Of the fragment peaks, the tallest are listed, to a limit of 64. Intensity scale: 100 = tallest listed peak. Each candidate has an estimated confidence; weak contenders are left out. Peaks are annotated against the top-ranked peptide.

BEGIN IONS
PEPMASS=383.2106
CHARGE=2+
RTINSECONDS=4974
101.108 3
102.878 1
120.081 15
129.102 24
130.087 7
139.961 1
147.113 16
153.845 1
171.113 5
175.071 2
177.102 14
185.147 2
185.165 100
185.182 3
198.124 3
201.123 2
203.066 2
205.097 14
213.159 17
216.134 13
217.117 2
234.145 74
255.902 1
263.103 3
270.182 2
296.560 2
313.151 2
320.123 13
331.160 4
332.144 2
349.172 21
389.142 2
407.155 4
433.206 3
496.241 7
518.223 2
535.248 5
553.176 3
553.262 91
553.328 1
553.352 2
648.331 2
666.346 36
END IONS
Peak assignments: 101.108 [imm. K] | 120.081 [imm. F] | 129.102 [y1-H2O] | 130.087 [y1-NH3] | 147.113 [y1] | 171.113 [int LG] | 175.071 [int DS-CO] | 177.102 [int GF-CO] | 185.165 [a2] | 203.066 [int DS] | 205.097 [int GF] | 213.159 [b2] | 216.134 [y2-H2O] | 217.117 [y2-NH3] | 234.145 [y2] | 263.103 [int FD] | 270.182 [b3] | 320.123 [int GFD] | 331.160 [y3-H2O] | 332.144 [y3-NH3] | 349.172 [y3] | 407.155 [int GFDS] | 433.206 [int LGFD] | 496.241 [y4] | 535.248 [y5-H2O] | 553.262 [y5] | 648.331 [y6-H2O] | 666.346 [y6]
Proposed peptides: {"VLGFDSK": "99%"}
Mods: none
Calculated mass: 764.4069 Da
Cleavages seen: 6 of 6
Precursor neutral mass: 764.407 Da

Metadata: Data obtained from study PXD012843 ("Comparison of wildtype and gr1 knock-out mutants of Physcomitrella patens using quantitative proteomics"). The sample derives from Physcomitrium patens. Peptides were generated by digestion with trypsin. Peptides were fragmented with HCD and the spectra were recorded on Q Exactive.